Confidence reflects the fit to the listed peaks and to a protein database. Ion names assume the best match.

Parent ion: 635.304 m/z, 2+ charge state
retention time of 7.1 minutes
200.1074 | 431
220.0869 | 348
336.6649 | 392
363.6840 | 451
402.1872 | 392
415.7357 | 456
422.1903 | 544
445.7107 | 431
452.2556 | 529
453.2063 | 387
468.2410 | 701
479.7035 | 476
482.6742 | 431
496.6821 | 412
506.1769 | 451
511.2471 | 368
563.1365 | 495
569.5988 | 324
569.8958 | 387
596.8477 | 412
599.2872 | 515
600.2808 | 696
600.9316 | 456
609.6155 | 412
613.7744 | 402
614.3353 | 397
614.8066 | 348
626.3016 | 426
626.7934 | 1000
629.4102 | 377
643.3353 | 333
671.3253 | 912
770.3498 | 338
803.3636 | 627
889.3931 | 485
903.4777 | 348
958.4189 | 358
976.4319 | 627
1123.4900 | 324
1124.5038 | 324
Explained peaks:
468.24 → y4
599.29 → y5 +M
770.35 → y8 +GGG
671.33 → b8
889.39 → b10 +MS
976.43 → b11 +S
1123.49 → b12 +F
958.42 → b11-H2O
479.70 → b11-H2O 2+
626.30 → p-H2O 2+
626.79 → p-NH3 2+
First choice: RGSQAGGGMSSFK (very high, 99%)
Elemental formula: C51H84N18O18S | Calculated monoisotopic mass: 1268.5932 Da | Bonds covered: 6 of 12 | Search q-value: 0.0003 | From protein: Seminal vesicle secretory protein 5 (Svs5, P30933) | Protein positions: 101-113 | Taxon: Mus musculus | Order not shown by the fragments: R1-A5

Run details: Species: Mus musculus. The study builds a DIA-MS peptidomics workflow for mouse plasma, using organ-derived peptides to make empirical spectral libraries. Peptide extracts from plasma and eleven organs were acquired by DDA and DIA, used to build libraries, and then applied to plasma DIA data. Conditions of this sample: material: muscle; extract: endogenous peptide extract. Undigested sample; no protease applied. Note that the instrument was timsTOF HT.